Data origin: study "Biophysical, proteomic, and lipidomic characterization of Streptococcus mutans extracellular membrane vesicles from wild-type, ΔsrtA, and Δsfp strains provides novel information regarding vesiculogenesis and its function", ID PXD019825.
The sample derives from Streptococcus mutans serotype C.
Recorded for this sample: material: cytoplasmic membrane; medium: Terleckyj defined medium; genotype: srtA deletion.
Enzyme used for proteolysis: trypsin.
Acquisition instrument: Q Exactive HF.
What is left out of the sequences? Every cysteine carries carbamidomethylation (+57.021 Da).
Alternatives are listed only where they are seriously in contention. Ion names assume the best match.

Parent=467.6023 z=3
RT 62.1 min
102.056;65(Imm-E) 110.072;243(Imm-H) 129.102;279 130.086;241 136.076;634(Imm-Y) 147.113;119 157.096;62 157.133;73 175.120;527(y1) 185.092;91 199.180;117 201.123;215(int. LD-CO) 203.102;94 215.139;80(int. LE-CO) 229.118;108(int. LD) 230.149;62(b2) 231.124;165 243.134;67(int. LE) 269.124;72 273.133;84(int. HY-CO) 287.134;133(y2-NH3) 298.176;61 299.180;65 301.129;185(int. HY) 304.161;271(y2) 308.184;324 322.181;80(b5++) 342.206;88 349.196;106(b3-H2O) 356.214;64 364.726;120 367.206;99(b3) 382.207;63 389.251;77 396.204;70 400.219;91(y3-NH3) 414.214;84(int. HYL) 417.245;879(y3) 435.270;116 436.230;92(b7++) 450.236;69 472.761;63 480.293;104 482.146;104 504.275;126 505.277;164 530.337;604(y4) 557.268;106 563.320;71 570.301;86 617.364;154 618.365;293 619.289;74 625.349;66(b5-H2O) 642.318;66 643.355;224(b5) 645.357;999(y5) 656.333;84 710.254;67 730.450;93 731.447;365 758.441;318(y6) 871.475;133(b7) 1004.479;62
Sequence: TKHYLLDILER (0.99)
Modified residues: none
Chemical formula: C64H105N17O18
Monoisotopic mass: 1399.7823 Da
Error: +1.9 ppm
Bonds covered: 8 of 10
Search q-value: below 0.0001
Protein match: Tryptophan--tRNA ligase (trpS, Q8DRR1)
Position in protein: 280-290
Species: Streptococcus mutans
Measured neutral mass: 1399.785 Da
Order not fixed by the main ion series: T1-K2, Y4-L5
Likely also present: TTLLDTLR, 2+, precursor 466.77. Ions: b2 203.102, y3 389.251, y4 504.275, y5 617.364, y6 730.450